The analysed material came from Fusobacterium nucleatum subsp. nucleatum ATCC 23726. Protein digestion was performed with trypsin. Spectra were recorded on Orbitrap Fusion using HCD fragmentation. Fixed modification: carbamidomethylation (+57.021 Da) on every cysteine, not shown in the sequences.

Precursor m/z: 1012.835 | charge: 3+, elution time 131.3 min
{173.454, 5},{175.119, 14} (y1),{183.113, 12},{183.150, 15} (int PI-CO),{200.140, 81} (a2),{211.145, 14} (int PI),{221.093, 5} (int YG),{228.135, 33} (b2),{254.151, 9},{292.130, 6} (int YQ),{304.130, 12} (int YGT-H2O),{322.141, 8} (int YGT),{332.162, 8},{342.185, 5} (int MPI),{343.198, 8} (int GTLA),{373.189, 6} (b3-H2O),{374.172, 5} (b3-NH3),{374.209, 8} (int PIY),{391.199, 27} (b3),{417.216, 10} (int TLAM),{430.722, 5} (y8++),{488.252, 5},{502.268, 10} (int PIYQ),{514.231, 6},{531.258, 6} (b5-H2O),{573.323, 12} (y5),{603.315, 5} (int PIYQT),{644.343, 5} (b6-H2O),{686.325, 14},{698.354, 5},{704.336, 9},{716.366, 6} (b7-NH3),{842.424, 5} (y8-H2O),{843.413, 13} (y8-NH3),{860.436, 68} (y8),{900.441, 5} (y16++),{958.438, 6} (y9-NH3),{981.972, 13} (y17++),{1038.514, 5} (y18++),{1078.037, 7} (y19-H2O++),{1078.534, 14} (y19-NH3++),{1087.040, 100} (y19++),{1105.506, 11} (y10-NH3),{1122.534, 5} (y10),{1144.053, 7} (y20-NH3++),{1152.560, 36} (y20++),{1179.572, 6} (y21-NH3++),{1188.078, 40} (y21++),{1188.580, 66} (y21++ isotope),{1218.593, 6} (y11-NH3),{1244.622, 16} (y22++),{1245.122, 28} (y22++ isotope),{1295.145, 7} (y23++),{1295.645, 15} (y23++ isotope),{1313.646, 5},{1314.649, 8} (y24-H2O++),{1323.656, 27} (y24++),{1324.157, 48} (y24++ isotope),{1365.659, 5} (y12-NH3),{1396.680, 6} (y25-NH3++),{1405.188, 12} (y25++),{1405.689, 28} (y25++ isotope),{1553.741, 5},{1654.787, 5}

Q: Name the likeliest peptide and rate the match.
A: NLYGTLAMPIYQTSTFIFDSAEQGGRR, probability 99%